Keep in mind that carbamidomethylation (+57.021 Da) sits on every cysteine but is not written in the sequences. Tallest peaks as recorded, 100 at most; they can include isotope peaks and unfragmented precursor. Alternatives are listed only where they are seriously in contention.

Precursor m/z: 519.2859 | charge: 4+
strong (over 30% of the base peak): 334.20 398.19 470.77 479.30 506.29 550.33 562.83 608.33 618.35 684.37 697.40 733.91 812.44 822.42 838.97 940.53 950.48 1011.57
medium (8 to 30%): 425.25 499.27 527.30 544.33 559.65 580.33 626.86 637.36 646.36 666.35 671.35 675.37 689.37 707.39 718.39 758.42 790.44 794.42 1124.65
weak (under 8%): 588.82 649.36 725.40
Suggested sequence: M(ox)IHPIVDQLAKDFAGKFK [0.99]
Elemental formula: C96H152N24O25S
Bonds covered: 12 of 17
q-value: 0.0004
Precursor neutral mass: 2073.114 Da
Order not fixed by the main ion series: M1-H3, G15-K18
Fragment ions: 812.44 (y7); 684.37 (y12^2); 733.91 (y13^2); 618.35 (y11-17^2); 506.29 (y9^2); 608.33 (b5); 1011.57 (y9); 479.30 (y4); 562.83 (y10^2); 940.53 (y8); 550.33 (y5); 838.97 (y15^2); 697.40 (y6); 470.77 (y8^2); 822.42 (b7); 398.19 (b3); 950.48 (b8); 707.39 (b6); 559.65 (y15^3); 689.37 (b12^2); 626.86 (y11^2); 675.37 (y12-18^2); 580.33 (a5); 1124.65 (y10); 794.42 (y7-18); 758.42 (b7-64); 790.44 (y14^2); 527.30 (y14^3); 725.40 (y13-17^2)

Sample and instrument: Taxon: Arabidopsis thaliana. Conditions of this sample: strain: Col-0; time: 2.5 weeks growth; medium: soil, 16 hour photoperiod. Protease used: trypsin. Instrument of acquisition: Q Exactive.